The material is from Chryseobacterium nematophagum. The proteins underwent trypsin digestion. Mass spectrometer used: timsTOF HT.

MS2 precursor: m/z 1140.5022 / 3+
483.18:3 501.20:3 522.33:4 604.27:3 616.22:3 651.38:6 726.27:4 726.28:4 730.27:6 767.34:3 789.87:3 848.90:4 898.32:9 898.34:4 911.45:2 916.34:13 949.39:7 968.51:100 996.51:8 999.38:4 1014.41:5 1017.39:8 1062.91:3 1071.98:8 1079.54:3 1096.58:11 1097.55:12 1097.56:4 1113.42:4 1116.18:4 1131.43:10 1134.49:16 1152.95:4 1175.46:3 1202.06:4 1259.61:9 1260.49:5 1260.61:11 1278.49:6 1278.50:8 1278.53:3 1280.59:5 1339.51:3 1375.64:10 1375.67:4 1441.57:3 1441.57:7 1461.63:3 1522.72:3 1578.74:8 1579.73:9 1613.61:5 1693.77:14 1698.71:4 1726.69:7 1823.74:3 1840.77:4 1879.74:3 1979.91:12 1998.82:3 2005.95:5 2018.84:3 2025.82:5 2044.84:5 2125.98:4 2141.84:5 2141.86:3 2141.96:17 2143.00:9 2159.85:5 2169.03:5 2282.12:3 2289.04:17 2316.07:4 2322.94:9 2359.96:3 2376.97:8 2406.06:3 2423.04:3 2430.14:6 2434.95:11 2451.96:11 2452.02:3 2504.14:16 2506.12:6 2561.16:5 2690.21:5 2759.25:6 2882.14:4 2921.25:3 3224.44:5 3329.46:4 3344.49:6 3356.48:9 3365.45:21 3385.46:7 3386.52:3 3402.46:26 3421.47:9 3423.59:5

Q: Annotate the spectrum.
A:
b4-H2O	483.18
b4	501.20
y4	522.33
b5	616.22
y5	651.38
b6	730.27
b7-H2O	898.34
b7	916.34
y8	968.51
b8-H2O	999.38
b8	1017.39
y9-H2O	1079.54
y9	1097.55
b9-H2O	1113.42
b9	1131.43
precursor-H2O+++	1134.49
y20++	1202.06
b10-H2O	1260.49
y10	1260.61
b10	1278.50
y11	1375.64
b11	1441.57
y12	1522.72
y13	1579.73
b13	1613.61
y14	1693.77
a14	1698.71
b14	1726.69
b15-NH3	1823.74
b15	1840.77
b16-H2O	1879.74
b17	2044.84
b18-H2O	2141.84
y18	2141.96
b18	2159.85
y19	2289.04
b19	2322.94
b20-NH3	2434.95
b20	2451.96
y21	2504.14
y22	2690.21

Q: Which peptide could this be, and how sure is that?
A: ENQEDNWTNFYDGINGFDYEPGYEYVIK, 0.99